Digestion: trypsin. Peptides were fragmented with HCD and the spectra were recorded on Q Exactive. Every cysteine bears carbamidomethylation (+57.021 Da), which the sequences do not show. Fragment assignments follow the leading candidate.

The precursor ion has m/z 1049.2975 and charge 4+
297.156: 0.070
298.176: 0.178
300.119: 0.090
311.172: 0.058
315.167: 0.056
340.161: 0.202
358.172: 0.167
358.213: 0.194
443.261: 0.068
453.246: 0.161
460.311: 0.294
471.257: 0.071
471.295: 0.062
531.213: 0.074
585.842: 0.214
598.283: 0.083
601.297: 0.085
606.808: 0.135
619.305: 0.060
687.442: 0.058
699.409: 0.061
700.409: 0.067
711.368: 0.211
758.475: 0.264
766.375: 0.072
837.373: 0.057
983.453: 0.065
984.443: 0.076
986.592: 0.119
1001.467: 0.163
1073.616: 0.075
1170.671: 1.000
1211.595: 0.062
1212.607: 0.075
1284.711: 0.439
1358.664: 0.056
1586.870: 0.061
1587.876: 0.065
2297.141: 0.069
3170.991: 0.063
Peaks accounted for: y(4) = 460.311 | y(6) = 687.442 | y(7) = 758.475 | y(9) = 986.592 | y(10) = 1073.616 | y(11) = 1170.671 | y(11)(2+) = 585.842 | y(12) = 1284.711 | y(13)(2+) = 699.409 | b(4) = 358.172 | b(5) = 471.257 | b(10) = 1001.467 | b(12) = 1211.595 | b(13) = 1358.664 | b(4)-18 = 340.161 | b(5)-18 = 453.246 | b(10)-18 = 983.453 | b(10)-17 = 984.443 | b(23)-18 = 2297.141 | a(5) = 443.261 | int. NSI-18 = 297.156 | int. SPI = 298.176 | int. PSD = 300.119 | int. NSI = 315.167 | int. PLF = 358.213 | int. PLFI = 471.295 | int. PSDIAN = 598.283 | int. PISSSF = 619.305 | b(12) M+1 = 1212.607
Likeliest peptide: GVNSINSSNQPLFILDGSPISSSFFSTLNPSDIANITVLK [0.90]
Elemental formula: C187H297N47O62
Monoisotopic mass: 4193.1532 Da
Bond coverage: 13 of 39
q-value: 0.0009
Measured neutral mass: 4193.161 Da
Order taken from the database: G1-S4, N6-Q10, P11-L12, I14-T27, D32-I33, N35-I36, T37-K40